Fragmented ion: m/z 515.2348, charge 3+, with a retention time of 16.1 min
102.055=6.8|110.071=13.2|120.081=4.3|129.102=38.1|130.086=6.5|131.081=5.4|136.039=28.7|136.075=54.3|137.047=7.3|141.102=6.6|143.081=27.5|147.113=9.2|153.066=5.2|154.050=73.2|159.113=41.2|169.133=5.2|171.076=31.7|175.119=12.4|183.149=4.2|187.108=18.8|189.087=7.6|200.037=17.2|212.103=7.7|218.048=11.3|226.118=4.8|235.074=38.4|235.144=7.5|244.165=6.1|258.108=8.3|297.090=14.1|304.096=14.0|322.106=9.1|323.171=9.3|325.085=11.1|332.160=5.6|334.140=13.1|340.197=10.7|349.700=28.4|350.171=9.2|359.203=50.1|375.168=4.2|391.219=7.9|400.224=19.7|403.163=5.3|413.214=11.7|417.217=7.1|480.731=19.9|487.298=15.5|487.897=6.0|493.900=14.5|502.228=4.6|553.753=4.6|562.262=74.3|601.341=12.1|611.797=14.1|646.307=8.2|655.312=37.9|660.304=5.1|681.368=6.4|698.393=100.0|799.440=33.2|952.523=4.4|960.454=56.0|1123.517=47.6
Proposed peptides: none found
Measured neutral mass: 1542.683 Da

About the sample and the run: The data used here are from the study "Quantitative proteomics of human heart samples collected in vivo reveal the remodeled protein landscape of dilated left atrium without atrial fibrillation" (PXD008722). Sampled organism(s): Homo sapiens. Digestion of the proteins employed trypsin. Spectra were recorded on Q Exactive using HCD fragmentation.